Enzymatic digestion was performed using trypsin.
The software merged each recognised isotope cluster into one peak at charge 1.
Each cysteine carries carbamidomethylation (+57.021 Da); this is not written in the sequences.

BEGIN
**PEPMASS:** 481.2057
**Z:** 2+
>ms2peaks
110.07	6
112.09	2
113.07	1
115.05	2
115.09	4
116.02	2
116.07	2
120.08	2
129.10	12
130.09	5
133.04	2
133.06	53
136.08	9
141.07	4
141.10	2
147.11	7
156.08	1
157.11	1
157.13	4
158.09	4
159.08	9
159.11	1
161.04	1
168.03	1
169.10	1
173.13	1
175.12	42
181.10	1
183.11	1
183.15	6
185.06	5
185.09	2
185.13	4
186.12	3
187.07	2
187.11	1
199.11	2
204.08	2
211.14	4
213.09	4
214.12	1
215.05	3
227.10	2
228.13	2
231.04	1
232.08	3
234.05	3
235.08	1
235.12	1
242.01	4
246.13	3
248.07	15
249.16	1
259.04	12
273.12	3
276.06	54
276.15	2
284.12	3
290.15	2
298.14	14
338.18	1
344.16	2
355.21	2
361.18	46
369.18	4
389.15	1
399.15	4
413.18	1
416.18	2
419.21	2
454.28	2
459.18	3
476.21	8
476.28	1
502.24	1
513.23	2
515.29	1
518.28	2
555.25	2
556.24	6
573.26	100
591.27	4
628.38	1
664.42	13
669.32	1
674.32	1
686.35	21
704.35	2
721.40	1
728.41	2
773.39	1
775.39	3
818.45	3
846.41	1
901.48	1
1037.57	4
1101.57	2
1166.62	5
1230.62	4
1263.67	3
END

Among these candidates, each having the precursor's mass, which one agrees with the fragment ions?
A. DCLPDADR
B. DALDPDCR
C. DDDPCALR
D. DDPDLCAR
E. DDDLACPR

Option A. How many b and y ions does each candidate match? 8 for A, 2 for B, 1 for C, 2 for D and 2 for E.

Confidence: 99%
Explained peaks: immonium R-17 = 112.09, immonium C(cam) = 133.04, y1-18 = 157.11, y1-17 = 158.09, DA-28 internal = 159.08, y1 = 175.12, LP-28 internal = 183.15, PD-28 internal = 185.09, DA internal = 187.07, LP internal = 211.14, PD internal = 213.09, a2 = 248.07, y2-17 = 273.12, b2 = 276.06, PDA internal = 284.12, y2 = 290.15, y3-17 = 344.16, y3 = 361.18, b3 = 389.15, PDAD internal = 399.15, y4-17 = 459.18, y4 = 476.21, y5-18 = 555.25, y5-17 = 556.24, y5 = 573.26, y6-17 = 669.32, y6 = 686.35